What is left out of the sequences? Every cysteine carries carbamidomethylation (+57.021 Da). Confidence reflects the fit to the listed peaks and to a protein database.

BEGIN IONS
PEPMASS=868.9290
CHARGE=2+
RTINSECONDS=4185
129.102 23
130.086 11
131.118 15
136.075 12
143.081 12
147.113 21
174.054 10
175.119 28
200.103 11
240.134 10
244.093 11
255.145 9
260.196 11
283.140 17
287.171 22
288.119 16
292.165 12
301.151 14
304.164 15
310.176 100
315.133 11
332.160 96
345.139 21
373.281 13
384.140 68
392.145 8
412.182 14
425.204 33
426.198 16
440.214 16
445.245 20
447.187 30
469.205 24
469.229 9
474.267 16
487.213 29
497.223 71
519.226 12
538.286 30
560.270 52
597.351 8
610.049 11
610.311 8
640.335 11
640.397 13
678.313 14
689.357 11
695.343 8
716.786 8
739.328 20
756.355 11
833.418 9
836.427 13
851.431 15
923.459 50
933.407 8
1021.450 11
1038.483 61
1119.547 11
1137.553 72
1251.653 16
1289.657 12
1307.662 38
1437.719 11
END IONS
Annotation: 175.12 -> y1; 304.16 -> y2; 474.27 -> y4; 689.36 -> y6; 836.43 -> y7; 923.46 -> y8; 1038.48 -> y9; 1137.55 -> y10; 1307.66 -> y12; 143.08 -> b1; 200.10 -> b2; 301.15 -> b3; 487.21 -> b5; 1021.45 -> y9-NH3; 1119.55 -> y10-H2O; 560.27 -> y10-H2O++; 1289.66 -> y12-H2O; 283.14 -> b3-H2O; 412.18 -> b4-H2O; 469.21 -> b5-H2O; 288.12 -> internal GTE; 345.14 -> internal GTEG
Candidate peptides:
  (carb)-VGTEGLVDSFSQGLER - 99%
Modifications: carbamylation on the N-terminus | Share of listed intensity explained: 39% | Bonds covered: 13 of 15 | Protein: Serine/threonine-protein phosphatase 6 regulatory subunit 2 (PPP6R2, O75170) | Organism: Homo sapiens | Observed mass: 1735.843 Da | Residues whose order the peaks leave open: S11-Q12, G13-L14

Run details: The sample was taken from Homo sapiens. Sample conditions: clinical group: histologically normal; time: adult; material: CD4+ T cells; extract: basic reversed-phase peptide fractionation; method: basic reversed-phase fractionation, LTQ Orbitrap Elite; fraction: 08. Protease: trypsin. Fragmentation = HCD.